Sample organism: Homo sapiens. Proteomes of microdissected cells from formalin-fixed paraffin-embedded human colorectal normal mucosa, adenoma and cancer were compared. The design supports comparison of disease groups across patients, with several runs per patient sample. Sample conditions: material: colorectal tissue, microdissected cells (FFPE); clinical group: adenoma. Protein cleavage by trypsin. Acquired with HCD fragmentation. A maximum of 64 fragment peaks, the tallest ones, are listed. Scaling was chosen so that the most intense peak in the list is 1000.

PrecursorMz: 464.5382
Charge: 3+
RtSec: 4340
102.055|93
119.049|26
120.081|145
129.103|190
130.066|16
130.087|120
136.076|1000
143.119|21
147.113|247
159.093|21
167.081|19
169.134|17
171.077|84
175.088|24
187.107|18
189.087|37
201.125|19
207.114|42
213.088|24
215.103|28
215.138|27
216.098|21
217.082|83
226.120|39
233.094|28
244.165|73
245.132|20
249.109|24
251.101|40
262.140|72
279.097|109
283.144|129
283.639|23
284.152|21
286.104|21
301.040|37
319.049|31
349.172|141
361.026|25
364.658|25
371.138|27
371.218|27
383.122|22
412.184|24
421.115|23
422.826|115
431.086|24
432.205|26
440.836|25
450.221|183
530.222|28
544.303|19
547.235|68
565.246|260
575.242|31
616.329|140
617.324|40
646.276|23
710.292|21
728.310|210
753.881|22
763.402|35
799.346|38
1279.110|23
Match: YDVGSAAYDTSDK
ID confidence: high, 99%
Monoisotopic mass: 1390.5889 Da | Mass error: +2.8 ppm | Explained intensity: 66% | Protein: Synaptojanin-2 (SYNJ2, O15056) | Position in protein: 782-794 | Organism: Homo sapiens | Precursor neutral mass: 1390.593 Da | Residues whose order the peaks leave open: Y1-D2, V3-A6
Ion assignments: 129.103: y1-H2O; 130.087: y1-NH3; 136.076: imm. Y; 147.113: y1; 171.077: TS-H2O internal; 175.088: y3^2; 187.107: DV-CO internal; 189.087: TS internal; 215.103: DV internal; 216.098: GSA internal; 217.082: DT internal; 251.101: a2; 262.140: y2; 279.097: b2; 349.172: y3; 364.658: y6^2; 432.205: y4-H2O; 450.221: y4; 547.235: y5-H2O; 565.246: y5; 575.242: b6-H2O; 710.292: y6-H2O; 728.310: y6; 799.346: y7